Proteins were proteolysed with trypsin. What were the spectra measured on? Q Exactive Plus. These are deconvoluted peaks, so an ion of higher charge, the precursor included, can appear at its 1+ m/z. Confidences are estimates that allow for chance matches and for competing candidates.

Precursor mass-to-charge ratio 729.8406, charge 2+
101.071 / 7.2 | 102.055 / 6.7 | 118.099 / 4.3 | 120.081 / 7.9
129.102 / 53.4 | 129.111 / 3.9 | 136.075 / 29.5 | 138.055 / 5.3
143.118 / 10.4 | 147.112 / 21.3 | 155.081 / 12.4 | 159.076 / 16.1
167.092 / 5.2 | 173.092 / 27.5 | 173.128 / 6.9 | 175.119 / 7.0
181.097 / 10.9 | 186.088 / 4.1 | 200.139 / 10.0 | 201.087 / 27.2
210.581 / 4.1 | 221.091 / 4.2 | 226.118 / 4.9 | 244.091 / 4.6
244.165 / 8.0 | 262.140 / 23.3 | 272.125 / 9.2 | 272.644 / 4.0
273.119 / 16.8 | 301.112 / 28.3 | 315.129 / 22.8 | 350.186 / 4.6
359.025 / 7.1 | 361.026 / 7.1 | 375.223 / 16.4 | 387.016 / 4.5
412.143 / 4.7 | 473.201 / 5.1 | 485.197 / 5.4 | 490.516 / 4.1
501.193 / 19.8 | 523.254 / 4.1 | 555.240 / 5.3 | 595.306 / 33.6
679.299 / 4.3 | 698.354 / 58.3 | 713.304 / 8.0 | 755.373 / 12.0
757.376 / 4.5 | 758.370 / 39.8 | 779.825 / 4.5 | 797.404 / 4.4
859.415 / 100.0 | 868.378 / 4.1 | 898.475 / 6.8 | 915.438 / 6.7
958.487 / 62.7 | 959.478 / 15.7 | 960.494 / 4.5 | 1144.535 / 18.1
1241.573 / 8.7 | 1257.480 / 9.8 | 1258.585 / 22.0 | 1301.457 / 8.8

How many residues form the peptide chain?
A total of 12 residues.

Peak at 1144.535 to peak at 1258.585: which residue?
The two peaks differ by 114.050; this matches asparagine (N), residue mass 114.043.

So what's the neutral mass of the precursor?
Computed: 1457.667 Da. Method: (m/z − 1.00728) × 2.

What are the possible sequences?
1. AENE(+57.02)VTYGYLDK, probability 90%

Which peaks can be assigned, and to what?
imm. E: 102.055
y1-H2O: 129.102
imm. Y: 136.075
y1: 147.112
a2: 173.092
b2: 201.087
internal-YG: 221.091
internal-EN: 244.091
y2: 262.140
internal-NE(+57.02)-CO: 273.119
internal-NE(+57.02): 301.112
b3: 315.129
y3: 375.223
a4: 473.201
b4: 501.193
y5: 595.306
y6: 758.370
y7: 859.415
y8: 958.487
y9: 1144.535
y10-NH3: 1241.573
y10: 1258.585